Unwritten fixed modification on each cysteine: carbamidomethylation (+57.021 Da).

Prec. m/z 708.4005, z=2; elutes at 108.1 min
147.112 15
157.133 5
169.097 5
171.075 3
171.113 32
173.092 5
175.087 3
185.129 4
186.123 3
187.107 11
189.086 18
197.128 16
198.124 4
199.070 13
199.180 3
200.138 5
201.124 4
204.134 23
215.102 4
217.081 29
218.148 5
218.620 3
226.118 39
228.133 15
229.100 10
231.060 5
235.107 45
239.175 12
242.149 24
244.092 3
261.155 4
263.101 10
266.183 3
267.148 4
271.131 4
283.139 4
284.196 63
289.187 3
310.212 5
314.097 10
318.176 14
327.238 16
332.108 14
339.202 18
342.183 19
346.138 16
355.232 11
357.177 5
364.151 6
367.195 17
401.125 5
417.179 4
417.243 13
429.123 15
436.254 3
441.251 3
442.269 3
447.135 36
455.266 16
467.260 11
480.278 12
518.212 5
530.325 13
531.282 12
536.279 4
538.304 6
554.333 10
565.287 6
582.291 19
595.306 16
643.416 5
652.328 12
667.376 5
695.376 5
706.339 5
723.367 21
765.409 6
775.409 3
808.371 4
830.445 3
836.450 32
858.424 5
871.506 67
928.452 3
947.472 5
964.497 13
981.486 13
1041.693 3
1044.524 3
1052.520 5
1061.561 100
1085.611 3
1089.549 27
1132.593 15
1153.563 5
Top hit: LGLAPQIQDLYGK, 99%
Molecular formula: C65H106N16O19; Theoretical neutral mass: 1414.7820 Da; Precursor mass error: +3.1 ppm; Share of listed intensity explained: 41%; Bond coverage: 11 of 12; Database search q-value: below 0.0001; Protein match: Ras GTPase-activating-like protein IQGAP1 (IQGAP1, P46940); Organism: Homo sapiens; Measured neutral mass: 1414.786 Da; Residues whose order the peaks leave open: L1-G2
Marked peaks: y1+ = 147.11, b2+ = 171.11, y2-H2O+ = 186.12, y2-NH3+ = 187.11, y2+ = 204.13, GLA internal = 242.15, b3-H2O+ = 266.18, b3+ = 284.20, a4+ = 327.24, PQI internal = 339.20, b4+ = 355.23, IQD internal = 357.18, y3+ = 367.20, PQIQ internal = 467.26, y4+ = 480.28, y9++ = 531.28, y5+ = 595.31, y6-NH3+ = 706.34, y6+ = 723.37, y7+ = 836.45, y8-NH3+ = 947.47, y8+ = 964.50, y9-NH3+ = 1044.52, y9+ = 1061.56, y10+ = 1132.59

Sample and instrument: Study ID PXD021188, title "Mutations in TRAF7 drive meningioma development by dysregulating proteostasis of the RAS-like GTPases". Derived from Homo sapiens. Sample conditions: material: primary meningeal cells; extract: tryptic digest, total proteome. Proteins were cut into peptides with trypsin. The spectra were recorded on Q Exactive HF.